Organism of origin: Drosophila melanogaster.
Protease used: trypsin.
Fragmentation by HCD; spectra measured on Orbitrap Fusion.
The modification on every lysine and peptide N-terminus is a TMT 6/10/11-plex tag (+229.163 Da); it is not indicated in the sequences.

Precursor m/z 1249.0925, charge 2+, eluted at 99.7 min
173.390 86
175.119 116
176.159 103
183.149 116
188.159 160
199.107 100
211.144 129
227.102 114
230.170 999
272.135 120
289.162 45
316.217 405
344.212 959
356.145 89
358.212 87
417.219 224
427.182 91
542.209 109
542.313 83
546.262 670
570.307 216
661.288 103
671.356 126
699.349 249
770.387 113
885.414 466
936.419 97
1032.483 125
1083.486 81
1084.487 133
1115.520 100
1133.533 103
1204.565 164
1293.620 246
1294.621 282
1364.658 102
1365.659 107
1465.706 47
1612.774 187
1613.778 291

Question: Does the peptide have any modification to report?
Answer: The answer is no.

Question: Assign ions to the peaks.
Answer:
mz,ion
175.12,y1
183.15,PI-CO internal
199.11,PE-CO internal
211.14,PI internal
227.10,PE internal
230.17,whole tag
272.14,y2-NH3
289.16,y2
316.22,a1
344.21,b1
356.15,PEE internal
358.21,PIF internal
417.22,y3
427.18,PEEA internal
542.21,PEEAD internal
542.31,a3
546.26,y4
570.31,b3
661.29,y5
671.36,a4
699.35,b4
770.39,b5
885.41,b6
936.42,y7
1032.48,b7
1083.49,y8
1115.52,b8-H2O
1133.53,b8
1204.57,b9
1293.62,y10
1294.62,y10 M+1
1364.66,y11
1365.66,y11 M+1
1465.71,y12
1612.77,y13
1613.78,y13 M+1

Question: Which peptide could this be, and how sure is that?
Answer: NPEEADFTAPIFFQDEQNR
P(correct): 99%

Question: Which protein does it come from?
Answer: Chitinase-like protein Idgf1 (Idgf1, Q8MM24), residues 248 to 266.